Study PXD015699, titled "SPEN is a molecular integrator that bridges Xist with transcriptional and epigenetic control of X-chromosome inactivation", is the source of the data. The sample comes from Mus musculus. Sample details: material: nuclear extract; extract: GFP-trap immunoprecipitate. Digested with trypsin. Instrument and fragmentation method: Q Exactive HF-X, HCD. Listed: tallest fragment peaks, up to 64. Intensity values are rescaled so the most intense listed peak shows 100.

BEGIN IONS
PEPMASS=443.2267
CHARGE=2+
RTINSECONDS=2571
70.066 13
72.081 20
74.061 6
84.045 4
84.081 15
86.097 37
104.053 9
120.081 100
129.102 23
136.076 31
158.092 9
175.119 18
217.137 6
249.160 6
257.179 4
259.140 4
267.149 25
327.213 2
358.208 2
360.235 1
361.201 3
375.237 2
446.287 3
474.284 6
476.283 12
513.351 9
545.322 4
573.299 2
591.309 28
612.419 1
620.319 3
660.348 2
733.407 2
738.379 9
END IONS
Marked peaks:
  175.119 y1 +R
  375.237 y3 +VT
  476.283 y4 +T
  591.309 y5 +D
  738.379 y6 +F
  158.092 y1-NH3
  259.140 y2-NH3
  358.208 y3-NH3
  573.299 y5-H2O
  267.149 a2
  72.081 imm V
  74.061 imm T
  120.081 imm F
Ranked matches: {"FFDTVTR": "near certain, 99%"}
Mods: none
Mass error: -0.4 ppm
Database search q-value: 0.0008
Source protein: Nuclear exosome regulator NRDE2 (Nrde2, Q80XC6)
Species: Mus musculus
Precursor neutral mass: 884.439 Da
Order not fixed by the main ion series: V5-T6